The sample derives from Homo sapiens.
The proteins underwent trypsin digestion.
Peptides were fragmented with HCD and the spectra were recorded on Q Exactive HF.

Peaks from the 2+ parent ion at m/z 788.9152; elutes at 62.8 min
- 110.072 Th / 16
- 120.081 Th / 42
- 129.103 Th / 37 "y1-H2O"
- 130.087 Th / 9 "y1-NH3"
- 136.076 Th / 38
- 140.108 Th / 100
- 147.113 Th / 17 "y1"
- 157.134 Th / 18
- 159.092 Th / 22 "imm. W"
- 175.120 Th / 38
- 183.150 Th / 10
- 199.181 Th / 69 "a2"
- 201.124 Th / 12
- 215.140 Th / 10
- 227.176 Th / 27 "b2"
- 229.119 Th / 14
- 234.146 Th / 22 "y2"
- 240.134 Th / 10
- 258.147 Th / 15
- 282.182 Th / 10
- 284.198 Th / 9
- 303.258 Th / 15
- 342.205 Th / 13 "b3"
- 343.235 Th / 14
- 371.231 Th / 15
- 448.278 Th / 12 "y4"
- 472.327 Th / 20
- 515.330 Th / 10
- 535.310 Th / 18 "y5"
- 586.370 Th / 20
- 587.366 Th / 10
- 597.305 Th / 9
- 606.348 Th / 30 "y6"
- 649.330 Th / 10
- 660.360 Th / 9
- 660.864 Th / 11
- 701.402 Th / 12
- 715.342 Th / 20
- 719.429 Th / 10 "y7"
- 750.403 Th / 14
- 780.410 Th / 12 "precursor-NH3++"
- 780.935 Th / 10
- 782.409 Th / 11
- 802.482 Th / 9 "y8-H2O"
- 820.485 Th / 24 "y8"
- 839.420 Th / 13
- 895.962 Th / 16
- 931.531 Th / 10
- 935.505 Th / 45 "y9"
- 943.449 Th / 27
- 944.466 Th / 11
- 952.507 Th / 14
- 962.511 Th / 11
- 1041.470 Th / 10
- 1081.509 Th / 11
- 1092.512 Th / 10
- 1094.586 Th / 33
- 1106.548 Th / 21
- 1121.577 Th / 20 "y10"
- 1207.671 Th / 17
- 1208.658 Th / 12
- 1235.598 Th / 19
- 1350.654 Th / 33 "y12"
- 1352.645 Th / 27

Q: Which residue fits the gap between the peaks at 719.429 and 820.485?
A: A difference of 101.056 is observed; it matches threonine (T), residue mass 101.048.

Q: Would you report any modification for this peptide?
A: No modification to report.

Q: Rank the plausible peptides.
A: LLDNWDTLASTLSK
Match probability: 0.99
Not ruled out: none